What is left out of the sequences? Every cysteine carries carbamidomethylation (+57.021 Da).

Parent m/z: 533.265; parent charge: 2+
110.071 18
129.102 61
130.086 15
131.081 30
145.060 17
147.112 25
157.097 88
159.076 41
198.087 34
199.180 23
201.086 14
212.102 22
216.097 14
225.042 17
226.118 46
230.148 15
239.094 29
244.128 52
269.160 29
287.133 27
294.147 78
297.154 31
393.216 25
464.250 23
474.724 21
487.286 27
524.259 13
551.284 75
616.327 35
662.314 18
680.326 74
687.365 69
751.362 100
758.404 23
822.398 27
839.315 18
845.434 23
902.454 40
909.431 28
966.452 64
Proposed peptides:
- VGSAAQ[+0.9840]SAVM[+15.9949]K: firm
Modified residues: deamidation on Q6 and oxidation on M10
Chemical formula: C43H76N12O17S
Theoretical neutral mass: 1064.5172 Da
Share of listed intensity explained: 89%
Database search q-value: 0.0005
From protein: ATP synthase subunit alpha, mitochondrial (atp1, Q9XPJ9)
Residues: 386-396
Taxon: Dictyostelium discoideum
Stretches of unproven order: none
Ion assignments: [(147.11, "y1"), (294.15, "y2"), (393.22, "y3"), (464.25, "y4"), (551.28, "y5"), (680.33, "y6"), (751.36, "y7"), (822.40, "y8"), (909.43, "y9"), (966.45, "y10"), (157.10, "b2"), (244.13, "b3"), (130.09, "y1-NH3"), (230.15, "y2-CH4SO"), (487.29, "y5-CH4SO"), (616.33, "y6-CH4SO"), (662.31, "y6-H2O"), (687.37, "y7-CH4SO"), (758.40, "y8-CH4SO"), (845.43, "y9-CH4SO"), (902.45, "y10-CH4SO"), (474.72, "y10-H2O²⁺"), (226.12, "b3-H2O"), (297.15, "b4-H2O"), (129.10, "a2"), (524.26, "precursor-H2O²⁺"), (131.08, "int. SA-CO"), (145.06, "int. GS"), (159.08, "int. SA"), (198.09, "int. GSA-H2O"), (201.09, "int. AQ[+0.9840]"), (216.10, "int. GSA"), (287.13, "int. GSAA")]

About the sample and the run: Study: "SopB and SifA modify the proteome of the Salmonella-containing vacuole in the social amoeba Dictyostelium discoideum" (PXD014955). The study covers Dictyostelium discoideum and Salmonella enterica subsp. enterica serovar Typhimurium str. 14028S. Conditions of this sample: fraction: gel slice 2. Cleavage enzyme: trypsin. Recorded with HCD fragmentation (instrument: Q Exactive).